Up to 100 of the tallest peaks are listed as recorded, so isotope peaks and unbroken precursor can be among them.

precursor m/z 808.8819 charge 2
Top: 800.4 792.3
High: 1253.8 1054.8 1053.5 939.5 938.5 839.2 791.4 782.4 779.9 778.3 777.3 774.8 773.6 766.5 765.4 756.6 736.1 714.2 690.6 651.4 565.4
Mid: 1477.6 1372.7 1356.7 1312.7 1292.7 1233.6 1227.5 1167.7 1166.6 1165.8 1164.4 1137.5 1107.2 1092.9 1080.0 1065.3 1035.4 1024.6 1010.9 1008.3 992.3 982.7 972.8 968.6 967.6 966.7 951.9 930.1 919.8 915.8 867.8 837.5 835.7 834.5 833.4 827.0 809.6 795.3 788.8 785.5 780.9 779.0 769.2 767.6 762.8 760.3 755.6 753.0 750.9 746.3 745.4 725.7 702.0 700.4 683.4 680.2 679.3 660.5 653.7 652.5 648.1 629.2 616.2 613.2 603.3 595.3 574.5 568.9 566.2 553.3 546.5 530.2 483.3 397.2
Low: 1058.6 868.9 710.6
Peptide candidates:
- M[Oxidation]SESLDTADPAVTGAK[Label:13C(6)15N(2)] (firm, 99%)
Modified residues: oxidation on M1 and a heavy SILAC label on K16
Calculated monoisotopic mass: 1615.7491 Da
Error: +0.1 ppm
Backbone bonds with an ion: 8 of 15
Order not fixed by the main ion series: M1-E3, S4-L5, P10-A11, T13-K16
Identified fragments: 483.3 y5 | 651.4 y7 +PA | 766.5 y8 +D | 837.5 y9 +A | 938.5 y10 +T | 1053.5 y11 +D | 1253.8 y13 +SL | 679.3 b6 | 1233.6 b12 | 833.4 b8-H2O | 652.5 y7+i | 767.6 y8+i | 834.5 b8-H2O+i

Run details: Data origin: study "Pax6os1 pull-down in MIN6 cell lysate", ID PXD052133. The analysed material came from Mus musculus. Enzyme used for proteolysis: trypsin. Fragmentation by CID; spectra measured on Orbitrap Fusion. The fragment scans are low resolution (about ±0.5 m/z).